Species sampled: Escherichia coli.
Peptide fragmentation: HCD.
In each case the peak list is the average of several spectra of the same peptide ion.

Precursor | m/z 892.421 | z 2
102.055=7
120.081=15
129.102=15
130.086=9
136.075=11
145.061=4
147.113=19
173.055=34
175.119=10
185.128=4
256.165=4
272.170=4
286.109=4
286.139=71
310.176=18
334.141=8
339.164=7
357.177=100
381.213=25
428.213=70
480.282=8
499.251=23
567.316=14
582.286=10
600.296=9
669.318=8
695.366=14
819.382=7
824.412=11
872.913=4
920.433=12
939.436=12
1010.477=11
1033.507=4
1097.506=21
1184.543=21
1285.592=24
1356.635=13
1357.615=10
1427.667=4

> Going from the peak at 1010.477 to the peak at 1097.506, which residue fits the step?
The separation is 87.029, consistent with serine (S) at residue mass 87.032.

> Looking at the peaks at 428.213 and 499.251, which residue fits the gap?
The step is 71.038; alanine (A) has residue mass 71.037 and matches it.

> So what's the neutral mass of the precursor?
The expression (m/z − 1.00728) × 2 evaluates to 1782.827 Da.

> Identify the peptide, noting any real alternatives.
(+43.01)-ELAAATSSADEGASVAYK
Confidence: 99%

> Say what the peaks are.
147.11 y1+
310.18 y2+
381.21 y3+
480.28 y4+
567.32 y5+
695.37 y7+
824.41 y8+
939.44 y9+
1010.48 y10+
1097.51 y11+
1184.54 y12+
1285.59 y13+
1356.64 y14+
1427.67 y15+
173.06 b1+
286.14 b2+
357.18 b3+
428.21 b4+
499.25 b5+
600.30 b6+
129.10 y1-H2O+
130.09 y1-NH3+
339.16 b3-H2O+
582.29 b6-H2O+
669.32 b7-H2O+
145.06 a1+
185.13 internal-LA
256.17 internal-LAA
102.06 imm. E
136.08 imm. Y

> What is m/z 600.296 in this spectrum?
The ion b6+ accounts for m/z 600.296: the first 6 residues (ELAAAT), charge 1+.

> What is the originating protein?
UPF0381 protein YiiS (yiiS, P32162), residues 49 to 66.